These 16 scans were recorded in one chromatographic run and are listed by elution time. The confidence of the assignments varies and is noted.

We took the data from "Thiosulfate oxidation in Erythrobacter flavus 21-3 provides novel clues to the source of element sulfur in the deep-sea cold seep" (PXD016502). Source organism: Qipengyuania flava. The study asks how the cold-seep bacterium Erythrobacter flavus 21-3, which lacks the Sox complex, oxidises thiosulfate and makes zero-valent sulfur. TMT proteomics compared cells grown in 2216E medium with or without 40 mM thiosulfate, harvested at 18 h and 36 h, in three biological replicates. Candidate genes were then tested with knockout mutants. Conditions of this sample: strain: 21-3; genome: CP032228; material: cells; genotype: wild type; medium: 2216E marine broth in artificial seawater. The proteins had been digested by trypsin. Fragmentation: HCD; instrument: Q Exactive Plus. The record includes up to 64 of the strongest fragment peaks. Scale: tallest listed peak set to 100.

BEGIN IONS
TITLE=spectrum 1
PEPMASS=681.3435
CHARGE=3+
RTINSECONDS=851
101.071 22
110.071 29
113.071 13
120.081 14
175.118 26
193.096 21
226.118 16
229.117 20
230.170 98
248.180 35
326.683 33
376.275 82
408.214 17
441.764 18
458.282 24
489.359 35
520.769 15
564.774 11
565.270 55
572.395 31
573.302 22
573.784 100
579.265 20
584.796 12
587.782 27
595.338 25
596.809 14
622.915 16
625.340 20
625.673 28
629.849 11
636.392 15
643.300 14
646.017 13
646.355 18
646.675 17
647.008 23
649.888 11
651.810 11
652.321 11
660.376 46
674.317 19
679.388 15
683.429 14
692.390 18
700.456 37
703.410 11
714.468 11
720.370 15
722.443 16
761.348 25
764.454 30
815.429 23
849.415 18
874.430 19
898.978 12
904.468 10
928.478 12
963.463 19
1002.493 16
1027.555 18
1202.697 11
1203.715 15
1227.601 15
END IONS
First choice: (+229.16)-LDH(+57.02)YPQQLSGGEQQR - fair
Identified fragments: y1 (175.118) | y6 (674.317) | y7 (761.348) | y8 (874.430) | y9 (1002.493) | y11 (1227.601) | b2 (458.282) | b3++ (326.683) | b4 (815.429) | b4++ (408.214) | b6++ (520.769) | b7++ (584.796) | Q immonium (101.071) | H immonium (110.071) | tag ion (230.170)

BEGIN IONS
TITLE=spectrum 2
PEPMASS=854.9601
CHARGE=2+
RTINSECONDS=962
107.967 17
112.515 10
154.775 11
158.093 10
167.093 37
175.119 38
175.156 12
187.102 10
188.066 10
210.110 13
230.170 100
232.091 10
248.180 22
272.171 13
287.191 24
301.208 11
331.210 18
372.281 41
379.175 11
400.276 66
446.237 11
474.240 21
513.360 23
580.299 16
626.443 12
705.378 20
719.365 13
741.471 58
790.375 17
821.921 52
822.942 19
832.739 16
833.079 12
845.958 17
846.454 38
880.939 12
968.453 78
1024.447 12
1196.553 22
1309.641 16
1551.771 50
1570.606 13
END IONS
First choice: (+229.16)-GILLDGTTEGGH(+57.02)PR - fair
Identified fragments: y1 (175.119) | y2 (272.171) | y5 (580.299) | y9 (968.453) | y11 (1196.553) | y12 (1309.641) | b1 (287.191) | b2 (400.276) | b3 (513.360) | b4 (626.443) | b5 (741.471) | y1-NH3 (158.093) | a2 (372.281) | parent-H2O++ (845.958) | parent-NH3++ (846.454) | tag ion (230.170)

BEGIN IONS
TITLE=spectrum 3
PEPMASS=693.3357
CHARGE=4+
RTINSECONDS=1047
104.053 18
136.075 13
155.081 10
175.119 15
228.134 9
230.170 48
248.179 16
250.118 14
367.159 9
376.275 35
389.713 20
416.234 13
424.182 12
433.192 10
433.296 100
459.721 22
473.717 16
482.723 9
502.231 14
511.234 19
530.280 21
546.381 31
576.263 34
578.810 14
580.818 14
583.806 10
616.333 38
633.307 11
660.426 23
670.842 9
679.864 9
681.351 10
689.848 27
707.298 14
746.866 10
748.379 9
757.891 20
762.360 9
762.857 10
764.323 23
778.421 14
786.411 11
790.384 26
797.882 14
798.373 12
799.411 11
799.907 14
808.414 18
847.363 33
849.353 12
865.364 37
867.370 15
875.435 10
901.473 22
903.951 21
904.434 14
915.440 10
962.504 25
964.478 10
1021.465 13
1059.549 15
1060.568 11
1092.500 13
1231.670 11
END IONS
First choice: (+229.16)-ADC(+57.02)MGTVGAVSNPDNQNQNLGK(+229.16) with a sodium ion in place of a proton (+21.982 Da); the site is not settled - good
Protein's organism: Qipengyuania flava
Identified fragments: y1 (376.275) | y2 (433.296) | y3 (546.381) | y4 (660.426) | y10++ (689.848) | y11++ (746.866) | y12++ (790.384) | y14++ (875.435) | y15++ (903.951) | b2 (416.234) | b3 (576.263) | b4 (707.298) | b5 (764.323) | b8 (1021.465) | b9 (1092.500) | b6-H2O (847.363) | internal NL (228.134) | M immonium (104.053) | tag ion (230.170)

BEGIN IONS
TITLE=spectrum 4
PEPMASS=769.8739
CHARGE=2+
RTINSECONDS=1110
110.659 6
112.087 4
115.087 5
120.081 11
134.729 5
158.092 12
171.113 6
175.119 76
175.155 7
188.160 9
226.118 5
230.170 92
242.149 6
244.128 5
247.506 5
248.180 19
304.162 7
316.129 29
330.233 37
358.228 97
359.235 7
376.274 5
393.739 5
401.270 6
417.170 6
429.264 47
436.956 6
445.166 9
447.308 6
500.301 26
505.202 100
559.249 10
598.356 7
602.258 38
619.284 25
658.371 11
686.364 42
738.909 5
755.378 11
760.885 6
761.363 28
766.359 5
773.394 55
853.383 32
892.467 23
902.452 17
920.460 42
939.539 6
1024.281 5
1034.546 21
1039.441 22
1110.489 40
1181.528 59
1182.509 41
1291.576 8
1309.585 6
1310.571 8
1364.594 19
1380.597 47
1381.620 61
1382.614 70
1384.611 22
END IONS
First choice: (+229.16)-QAAGESFPW(+31.99)ER - good
Error: -2.1 ppm | Protein's organism: Qipengyuania flava
Identified fragments: y1 (175.119) | y2 (304.162) | y4 (619.284) | y5 (766.359) | y6 (853.383) | y8 (1039.441) | y9 (1110.489) | y10 (1181.528) | b1 (358.228) | b2 (429.264) | b3 (500.301) | b5 (686.364) | b6 (773.394) | b7 (920.460) | y1-NH3 (158.092) | y3-NH3 (505.202) | y4-NH3 (602.258) | b6-H2O (755.378) | b7-H2O (902.452) | a1 (330.233) | a2 (401.270) | a5 (658.371) | a7 (892.467) | parent-NH3++ (761.363) | internal PW(+31.99) (316.129) | R-NH3 immonium (112.087) | F immonium (120.081) | tag ion (230.170)

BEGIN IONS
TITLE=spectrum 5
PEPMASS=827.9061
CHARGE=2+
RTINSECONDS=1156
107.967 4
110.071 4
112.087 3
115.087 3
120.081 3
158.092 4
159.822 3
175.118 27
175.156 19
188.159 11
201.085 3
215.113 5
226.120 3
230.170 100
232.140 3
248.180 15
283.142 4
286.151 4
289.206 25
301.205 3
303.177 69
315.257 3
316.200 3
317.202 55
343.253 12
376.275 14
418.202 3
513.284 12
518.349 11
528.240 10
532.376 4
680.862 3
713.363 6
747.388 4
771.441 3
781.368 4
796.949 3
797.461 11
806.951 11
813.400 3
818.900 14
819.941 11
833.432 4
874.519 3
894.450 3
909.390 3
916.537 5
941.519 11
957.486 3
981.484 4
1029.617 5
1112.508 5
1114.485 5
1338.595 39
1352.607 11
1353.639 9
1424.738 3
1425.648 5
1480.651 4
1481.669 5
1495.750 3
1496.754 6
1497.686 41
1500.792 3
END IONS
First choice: (+229.16)-SPQ(+0.98)GFSFGAQDAGR - good
Error: +1.6 ppm
Identified fragments: y1 (175.118) | y2 (232.140) | y3 (303.177) | y4 (418.202) | y11 (1112.508) | y13 (1338.595) | b1 (317.202) | b5 (747.388) | b7 (981.484) | y1-NH3 (158.092) | y2-NH3 (215.113) | y3-NH3 (286.151) | a1 (289.206) | parent-H2O++ (818.900) | R-NH3 immonium (112.087) | F immonium (120.081) | tag ion (230.170)

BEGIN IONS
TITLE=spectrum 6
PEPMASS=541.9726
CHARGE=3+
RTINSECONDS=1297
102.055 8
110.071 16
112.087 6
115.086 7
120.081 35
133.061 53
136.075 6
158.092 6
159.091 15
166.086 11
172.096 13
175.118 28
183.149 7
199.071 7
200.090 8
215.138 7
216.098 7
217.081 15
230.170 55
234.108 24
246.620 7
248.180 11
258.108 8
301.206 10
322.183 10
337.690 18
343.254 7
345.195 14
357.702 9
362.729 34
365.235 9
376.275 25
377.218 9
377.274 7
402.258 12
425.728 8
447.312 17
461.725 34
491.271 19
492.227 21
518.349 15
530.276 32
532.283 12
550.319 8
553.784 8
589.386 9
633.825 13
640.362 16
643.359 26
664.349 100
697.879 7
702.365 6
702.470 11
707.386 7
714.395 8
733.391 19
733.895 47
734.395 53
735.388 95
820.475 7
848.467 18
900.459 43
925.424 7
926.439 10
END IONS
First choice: (+229.16)-DGQIAADLAAAK(+229.16) and a sodium ion in place of a proton (+21.982 Da), position not fixed by the fragments - good
Protein's organism: Qipengyuania flava
Identified fragments: y1 (376.275) | y2 (447.312) | y3 (518.349) | y4 (589.386) | y5 (702.470) | y11++ (640.362) | b1 (345.195) | b3 (530.276) | b4 (643.359) | b5 (714.395) | tag ion (230.170)

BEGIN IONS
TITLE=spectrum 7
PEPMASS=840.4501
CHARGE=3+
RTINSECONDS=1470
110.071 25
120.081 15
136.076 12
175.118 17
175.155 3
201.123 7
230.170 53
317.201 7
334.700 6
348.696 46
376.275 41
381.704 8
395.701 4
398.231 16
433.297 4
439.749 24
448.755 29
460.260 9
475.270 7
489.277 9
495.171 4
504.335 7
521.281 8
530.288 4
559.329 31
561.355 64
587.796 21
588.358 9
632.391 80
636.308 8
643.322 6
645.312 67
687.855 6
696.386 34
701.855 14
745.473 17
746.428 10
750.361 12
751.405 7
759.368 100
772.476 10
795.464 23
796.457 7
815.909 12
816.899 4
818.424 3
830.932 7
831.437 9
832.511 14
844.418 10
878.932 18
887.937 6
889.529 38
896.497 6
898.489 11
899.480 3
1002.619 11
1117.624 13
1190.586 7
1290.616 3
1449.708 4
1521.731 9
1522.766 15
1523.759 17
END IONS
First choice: (+229.16)-ETVHVTYDDLDLGSIAGQK(+229.16) - firm
Error: -1.4 ppm | Protein's organism: Qipengyuania flava
Identified fragments: y1 (376.275) | y2 (504.335) | y3 (561.355) | y4 (632.391) | y5 (745.473) | y6 (832.511) | y7 (889.529) | y8 (1002.619) | b2 (460.260) | b3 (559.329) | b4 (696.386) | b4++ (348.696) | b5 (795.464) | b5++ (398.231) | b6 (896.497) | b6++ (448.755) | b7++ (530.288) | b8++ (587.796) | b9++ (645.312) | b10++ (701.855) | b11++ (759.368) | b12++ (815.909) | b13++ (844.418) | b14++ (887.937) | b6-H2O++ (439.749) | b7-H2O++ (521.281) | b9-H2O++ (636.308) | b11-H2O++ (750.361) | b14-H2O++ (878.932) | internal TV (201.123) | internal TYDD (495.171) | H immonium (110.071) | Y immonium (136.076) | tag ion (230.170)

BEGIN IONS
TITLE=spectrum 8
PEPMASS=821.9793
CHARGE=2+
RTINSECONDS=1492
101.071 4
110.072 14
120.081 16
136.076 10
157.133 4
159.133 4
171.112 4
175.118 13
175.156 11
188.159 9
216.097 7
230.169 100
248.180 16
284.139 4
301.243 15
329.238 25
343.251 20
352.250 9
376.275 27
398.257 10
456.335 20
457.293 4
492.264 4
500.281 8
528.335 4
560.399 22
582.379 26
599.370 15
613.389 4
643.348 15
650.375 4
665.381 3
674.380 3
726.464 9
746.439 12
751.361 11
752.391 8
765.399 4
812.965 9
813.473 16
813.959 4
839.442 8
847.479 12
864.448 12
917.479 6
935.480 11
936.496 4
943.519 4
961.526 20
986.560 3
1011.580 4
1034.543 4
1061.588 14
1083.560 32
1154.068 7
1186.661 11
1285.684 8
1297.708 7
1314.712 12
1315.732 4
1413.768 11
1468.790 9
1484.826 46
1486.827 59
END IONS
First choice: (+229.16)-VQGVLGYDALK(+229.16) and a sodium ion in place of a proton (+21.982 Da), position not fixed by the fragments - good
Identified fragments: y1 (376.275) | y3 (560.399) | y6 (917.479) | y9 (1186.661) | y10 (1314.712) | b1 (329.238) | b2 (457.293) | b4 (613.389) | b5 (726.464) | b8 (1083.560) | y10-NH3 (1297.708) | a1 (301.243) | parent-H2O++ (812.965) | parent-NH3++ (813.473) | Q immonium (101.071) | Y immonium (136.076) | tag ion (230.169)

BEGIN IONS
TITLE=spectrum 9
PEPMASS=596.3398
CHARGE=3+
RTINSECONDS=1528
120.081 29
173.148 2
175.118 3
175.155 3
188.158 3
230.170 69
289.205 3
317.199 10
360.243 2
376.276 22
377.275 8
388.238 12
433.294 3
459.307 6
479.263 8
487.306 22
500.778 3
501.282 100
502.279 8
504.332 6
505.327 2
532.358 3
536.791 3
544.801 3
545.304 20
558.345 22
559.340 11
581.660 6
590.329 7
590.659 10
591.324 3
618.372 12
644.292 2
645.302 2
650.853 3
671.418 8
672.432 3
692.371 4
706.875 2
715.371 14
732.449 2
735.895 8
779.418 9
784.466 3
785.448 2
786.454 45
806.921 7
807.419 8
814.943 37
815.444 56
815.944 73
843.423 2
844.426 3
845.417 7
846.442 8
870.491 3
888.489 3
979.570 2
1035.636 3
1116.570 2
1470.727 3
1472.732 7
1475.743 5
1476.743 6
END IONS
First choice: (+229.16)-SAVAIDTFINQK(+229.16) + a sodium ion in place of a proton (+21.982 Da) (site open) - good
Protein's organism: Qipengyuania flava
Identified fragments: y1 (376.276) | y2 (504.332) | y3 (618.372) | y6 (979.570) | y7 (1116.570) | y9++ (650.853) | y11++ (735.895) | b1 (317.199) | b2 (388.238) | b3 (487.306) | b4 (558.345) | b5 (671.418) | a1 (289.205) | a2 (360.243) | a3 (459.307) | parent-H2O+++ (590.329) | parent-NH3+++ (590.659) | F immonium (120.081) | tag ion (230.170)

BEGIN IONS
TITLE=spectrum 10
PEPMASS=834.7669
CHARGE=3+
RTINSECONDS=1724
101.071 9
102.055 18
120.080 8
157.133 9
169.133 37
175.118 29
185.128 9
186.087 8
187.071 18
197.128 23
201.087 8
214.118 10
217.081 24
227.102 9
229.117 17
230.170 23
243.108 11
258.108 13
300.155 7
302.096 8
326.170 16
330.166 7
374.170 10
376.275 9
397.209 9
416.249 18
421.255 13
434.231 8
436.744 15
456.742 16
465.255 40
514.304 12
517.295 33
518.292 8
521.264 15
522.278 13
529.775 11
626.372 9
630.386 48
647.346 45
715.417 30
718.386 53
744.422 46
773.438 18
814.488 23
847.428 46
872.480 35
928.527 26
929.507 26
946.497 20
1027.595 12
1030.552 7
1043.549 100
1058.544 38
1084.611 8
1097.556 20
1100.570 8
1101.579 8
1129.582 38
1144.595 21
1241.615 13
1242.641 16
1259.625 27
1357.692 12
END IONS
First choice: (+229.16)-WTLNQGEALDTPVEAPEFVR selected as M+1 - firm
Identified fragments: y1 (175.118) | y3 (421.255) | y5 (647.346) | y6 (718.386) | y7 (847.428) | y8 (946.497) | y9 (1043.549) | y9++ (522.278) | y10 (1144.595) | y11 (1259.625) | b1 (416.249) | b2 (517.295) | b4 (744.422) | b5 (872.480) | b6 (929.507) | b7 (1058.544) | b8 (1129.582) | b10 (1357.692) | y11-H2O (1241.615) | a7 (1030.552) | a8 (1101.579) | internal AL-CO (157.133) | internal PV-CO (169.133) | internal AL (185.128) | internal QG (186.087) | internal GE (187.071) | internal PV (197.128) | internal EA (201.087) | internal DT (217.081) | internal PE (227.102) | internal LD (229.117) | internal NQ (243.108) | internal GEA (258.108) | internal ALD (300.155) | internal PVE (326.170) | internal LDT (330.166) | internal PEF (374.170) | internal PVEA (397.209) | Q immonium (101.071) | E immonium (102.055) | F immonium (120.080) | tag ion (230.170)

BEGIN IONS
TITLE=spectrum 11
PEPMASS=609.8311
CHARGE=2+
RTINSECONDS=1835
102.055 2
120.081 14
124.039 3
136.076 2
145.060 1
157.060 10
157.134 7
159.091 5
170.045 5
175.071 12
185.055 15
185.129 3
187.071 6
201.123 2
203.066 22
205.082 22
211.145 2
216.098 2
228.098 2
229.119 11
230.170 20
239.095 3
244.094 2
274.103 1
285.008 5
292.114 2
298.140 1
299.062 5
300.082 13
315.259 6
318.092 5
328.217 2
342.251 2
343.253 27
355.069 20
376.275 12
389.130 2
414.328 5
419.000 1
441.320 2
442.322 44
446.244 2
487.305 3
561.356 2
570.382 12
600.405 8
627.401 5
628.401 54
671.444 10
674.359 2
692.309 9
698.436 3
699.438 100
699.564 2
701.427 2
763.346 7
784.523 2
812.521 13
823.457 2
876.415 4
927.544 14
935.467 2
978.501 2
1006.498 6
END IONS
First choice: (+229.16)-LVWAIDSDA - firm
Error: -1.5 ppm | Protein's organism: Qipengyuania flava
Identified fragments: y2 (205.082) | y3 (292.114) | y8 (876.415) | b1 (343.253) | b2 (442.322) | b3 (628.401) | b4 (699.438) | b5 (812.521) | b6 (927.544) | y2-H2O (187.071) | y3-H2O (274.103) | y4-H2O (389.130) | a1 (315.259) | a2 (414.328) | a3 (600.405) | a4 (671.444) | a5 (784.523) | internal AI-CO (157.134) | internal DS-CO (175.071) | internal DS-H2O (185.055) | internal AI (185.129) | internal ID-CO (201.123) | internal DS (203.066) | internal ID (229.119) | internal DSD-H2O (300.082) | internal DSD (318.092) | W immonium (159.091) | tag ion (230.170)

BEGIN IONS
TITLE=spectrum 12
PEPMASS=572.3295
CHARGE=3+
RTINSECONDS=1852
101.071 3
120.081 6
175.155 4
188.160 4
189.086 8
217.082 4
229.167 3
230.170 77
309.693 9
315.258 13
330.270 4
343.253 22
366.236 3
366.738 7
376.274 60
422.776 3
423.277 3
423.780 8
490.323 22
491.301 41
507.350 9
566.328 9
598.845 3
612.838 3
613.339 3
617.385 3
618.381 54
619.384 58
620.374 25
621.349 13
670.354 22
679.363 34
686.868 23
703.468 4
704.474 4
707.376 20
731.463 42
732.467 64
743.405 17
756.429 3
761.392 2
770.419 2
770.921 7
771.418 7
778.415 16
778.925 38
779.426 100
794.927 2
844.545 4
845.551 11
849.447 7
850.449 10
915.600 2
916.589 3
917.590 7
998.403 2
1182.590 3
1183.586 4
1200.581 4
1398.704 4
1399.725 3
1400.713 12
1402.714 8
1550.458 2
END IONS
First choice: no confident match

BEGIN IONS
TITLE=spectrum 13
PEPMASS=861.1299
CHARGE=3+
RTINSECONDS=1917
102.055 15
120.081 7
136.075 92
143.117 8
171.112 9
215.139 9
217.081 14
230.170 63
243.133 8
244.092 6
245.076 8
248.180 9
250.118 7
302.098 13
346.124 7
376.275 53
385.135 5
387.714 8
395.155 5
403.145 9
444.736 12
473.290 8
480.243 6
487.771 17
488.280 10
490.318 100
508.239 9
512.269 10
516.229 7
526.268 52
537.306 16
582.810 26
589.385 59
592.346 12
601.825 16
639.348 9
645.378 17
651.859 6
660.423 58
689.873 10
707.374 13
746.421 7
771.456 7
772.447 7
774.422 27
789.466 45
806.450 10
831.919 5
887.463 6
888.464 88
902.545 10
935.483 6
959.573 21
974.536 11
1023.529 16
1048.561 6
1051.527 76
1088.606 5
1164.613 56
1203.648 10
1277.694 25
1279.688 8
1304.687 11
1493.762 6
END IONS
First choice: (+229.16)-IVSTSQEVEVMVLEVDSEK(+229.16) selected as M+2 - good
Protein's organism: Qipengyuania flava
Identified fragments: y1 (376.275) | y3 (592.346) | y4 (707.374) | y5 (806.450) | y6 (935.483) | y7 (1048.561) | b7 (974.536) | E immonium (102.055) | tag ion (230.170)

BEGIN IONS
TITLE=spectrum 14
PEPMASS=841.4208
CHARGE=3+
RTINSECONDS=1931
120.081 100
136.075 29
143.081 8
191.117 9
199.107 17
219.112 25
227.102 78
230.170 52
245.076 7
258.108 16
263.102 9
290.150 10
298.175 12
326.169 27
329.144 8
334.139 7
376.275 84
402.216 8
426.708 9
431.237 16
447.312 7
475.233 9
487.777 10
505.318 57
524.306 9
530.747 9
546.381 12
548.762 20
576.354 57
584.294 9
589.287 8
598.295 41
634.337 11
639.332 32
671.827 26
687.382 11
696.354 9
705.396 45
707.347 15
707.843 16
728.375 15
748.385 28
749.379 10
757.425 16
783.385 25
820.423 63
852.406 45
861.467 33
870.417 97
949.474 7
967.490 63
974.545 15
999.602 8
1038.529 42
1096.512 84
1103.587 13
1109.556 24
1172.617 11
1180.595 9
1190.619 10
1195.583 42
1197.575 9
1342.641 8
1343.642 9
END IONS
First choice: (+229.16)-FFN(+0.98)GSSPEVFAAAFDEAEK(+229.16) - firm
Error: -0.5 ppm
Identified fragments: y1 (376.275) | y2 (505.318) | y3 (576.354) | y4 (705.396) | y5 (820.423) | y7 (1038.529) | y8 (1109.556) | y9 (1180.595) | b2 (524.306) | b3 (639.332) | b4 (696.354) | b5 (783.385) | b6 (870.417) | b8 (1096.512) | b9 (1195.583) | b10 (1342.641) | y4-H2O (687.382) | b6-H2O (852.406) | internal AA (143.081) | internal FA-CO (191.117) | internal PE-CO (199.107) | internal FA (219.112) | internal PE (227.102) | internal DE (245.076) | internal FN(+0.98) (263.102) | internal FAA (290.150) | internal PEV (326.169) | internal GSSP (329.144) | internal AFD (334.139) | F immonium (120.081) | tag ion (230.170) | b10 isotope (1343.642)

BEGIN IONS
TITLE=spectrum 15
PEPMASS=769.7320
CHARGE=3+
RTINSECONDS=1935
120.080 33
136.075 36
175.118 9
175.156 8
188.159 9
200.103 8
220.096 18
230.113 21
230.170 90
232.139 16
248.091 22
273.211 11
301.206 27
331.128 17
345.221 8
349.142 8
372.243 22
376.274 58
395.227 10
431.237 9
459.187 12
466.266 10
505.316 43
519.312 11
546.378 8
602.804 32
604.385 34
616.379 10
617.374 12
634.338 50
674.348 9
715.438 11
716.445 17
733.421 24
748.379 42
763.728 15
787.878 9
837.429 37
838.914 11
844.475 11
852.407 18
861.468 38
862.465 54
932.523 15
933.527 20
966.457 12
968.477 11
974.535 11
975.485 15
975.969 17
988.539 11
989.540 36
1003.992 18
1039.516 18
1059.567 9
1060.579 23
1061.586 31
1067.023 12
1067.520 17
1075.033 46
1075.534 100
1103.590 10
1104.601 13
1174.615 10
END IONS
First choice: no peptide assigned

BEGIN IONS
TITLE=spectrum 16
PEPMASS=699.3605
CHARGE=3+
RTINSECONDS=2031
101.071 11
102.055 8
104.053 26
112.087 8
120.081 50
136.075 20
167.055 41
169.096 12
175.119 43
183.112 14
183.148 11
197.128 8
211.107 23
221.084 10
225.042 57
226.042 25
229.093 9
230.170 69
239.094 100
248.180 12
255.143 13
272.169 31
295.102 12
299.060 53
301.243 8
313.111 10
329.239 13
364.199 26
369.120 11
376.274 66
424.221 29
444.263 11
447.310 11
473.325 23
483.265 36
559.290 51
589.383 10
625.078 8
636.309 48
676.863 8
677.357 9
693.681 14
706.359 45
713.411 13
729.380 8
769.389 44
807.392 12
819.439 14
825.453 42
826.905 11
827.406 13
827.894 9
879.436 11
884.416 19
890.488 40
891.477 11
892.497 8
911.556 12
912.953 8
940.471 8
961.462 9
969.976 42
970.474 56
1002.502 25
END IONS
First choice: (+229.16)-VDDFLAMIDTLQPNPR with a sodium ion in place of a proton (+21.982 Da); the site is not settled - good
Protein's organism: Qipengyuania flava
Identified fragments: y1 (175.119) | y2 (272.169) | y4 (483.265) | y7 (825.453) | y13++ (769.389) | y14++ (826.905) | y15++ (884.416) | b1 (329.239) | b2 (444.263) | b3 (559.290) | b4 (706.359) | b5 (819.439) | b6 (890.488) | y2-NH3 (255.143) | a1 (301.243) | parent-NH3+++ (693.681) | Q immonium (101.071) | M immonium (104.053) | R-NH3 immonium (112.087) | F immonium (120.081) | tag ion (230.170) | y14++ isotope (827.406)